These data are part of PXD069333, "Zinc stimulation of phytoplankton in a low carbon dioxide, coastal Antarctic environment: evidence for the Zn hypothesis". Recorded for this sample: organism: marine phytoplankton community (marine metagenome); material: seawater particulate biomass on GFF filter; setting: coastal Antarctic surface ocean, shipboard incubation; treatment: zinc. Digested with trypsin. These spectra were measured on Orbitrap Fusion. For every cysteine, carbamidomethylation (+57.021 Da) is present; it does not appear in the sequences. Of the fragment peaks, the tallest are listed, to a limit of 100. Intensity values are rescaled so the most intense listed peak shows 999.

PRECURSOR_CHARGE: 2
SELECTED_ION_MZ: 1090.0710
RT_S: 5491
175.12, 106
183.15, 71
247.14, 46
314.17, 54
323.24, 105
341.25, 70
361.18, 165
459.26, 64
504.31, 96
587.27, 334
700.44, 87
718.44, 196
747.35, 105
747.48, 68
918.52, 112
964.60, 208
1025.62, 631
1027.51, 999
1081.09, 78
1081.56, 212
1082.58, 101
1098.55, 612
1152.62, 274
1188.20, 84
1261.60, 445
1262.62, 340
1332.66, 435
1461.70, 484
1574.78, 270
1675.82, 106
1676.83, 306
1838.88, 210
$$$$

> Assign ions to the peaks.
1027.51 = y9 | 1098.55 = y10 | 1461.70 = y13 | 1261.60 = y11 | 1332.66 = y12 | 587.27 = y5 | 1152.62 = b10 | 1574.78 = y14 | 1081.56 = precursor-NH3++ | 1838.88 = y16 | 718.44 = b6 | 361.18 = y3 | 918.52 = b8 | 1675.82 = y15 | 175.12 = y1 | 323.24 = b3-H2O | 504.31 = b4 | 700.44 = b6-H2O | 341.25 = b3 | 314.17 = IEA internal

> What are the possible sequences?
1) KLVYTIEAYAPSQKPEGER	99%

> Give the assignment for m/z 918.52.
The ion at m/z 918.52 is b8, corresponding to the first 8 residues (KLVYTIEA), charge 1+.

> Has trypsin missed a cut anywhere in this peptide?
1, located after K1.